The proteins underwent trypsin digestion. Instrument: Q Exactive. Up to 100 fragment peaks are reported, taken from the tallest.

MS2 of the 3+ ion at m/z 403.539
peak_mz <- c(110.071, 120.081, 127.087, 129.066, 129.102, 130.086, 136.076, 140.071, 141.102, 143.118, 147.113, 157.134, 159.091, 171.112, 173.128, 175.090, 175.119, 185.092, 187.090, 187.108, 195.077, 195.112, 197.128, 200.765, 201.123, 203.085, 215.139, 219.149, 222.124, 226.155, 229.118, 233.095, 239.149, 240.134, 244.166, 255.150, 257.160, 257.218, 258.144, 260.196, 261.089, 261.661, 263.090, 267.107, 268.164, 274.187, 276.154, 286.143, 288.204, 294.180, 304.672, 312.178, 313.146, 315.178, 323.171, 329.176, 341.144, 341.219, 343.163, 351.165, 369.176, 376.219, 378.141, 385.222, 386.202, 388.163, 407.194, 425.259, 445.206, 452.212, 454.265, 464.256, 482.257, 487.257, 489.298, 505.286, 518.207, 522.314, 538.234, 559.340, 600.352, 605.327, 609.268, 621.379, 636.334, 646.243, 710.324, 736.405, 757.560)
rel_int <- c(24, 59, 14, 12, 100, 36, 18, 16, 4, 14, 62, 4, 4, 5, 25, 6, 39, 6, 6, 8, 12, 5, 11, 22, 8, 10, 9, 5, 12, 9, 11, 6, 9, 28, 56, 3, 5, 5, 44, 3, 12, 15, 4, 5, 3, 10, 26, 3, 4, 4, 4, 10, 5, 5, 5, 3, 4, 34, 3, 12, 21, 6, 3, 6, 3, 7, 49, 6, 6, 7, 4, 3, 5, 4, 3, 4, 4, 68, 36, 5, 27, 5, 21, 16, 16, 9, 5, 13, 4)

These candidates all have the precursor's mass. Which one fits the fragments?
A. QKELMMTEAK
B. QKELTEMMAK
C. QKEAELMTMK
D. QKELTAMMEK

D
b and y ion matches: 4 for A, 5 for B, 3 for C and 8 for D.

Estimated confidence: near certain
Assigned peaks:
129.102: y1-H2O
130.086: y1-NH3
147.113: y1
185.092: b3-NH3²⁺
239.149: b2-H2O
240.134: b2-NH3
257.160: b2
258.144: y2-H2O
276.154: y2
369.176: b3-NH3
386.202: b3
407.194: y3
482.257: b4-NH3
538.234: y4
609.268: y5
710.324: y6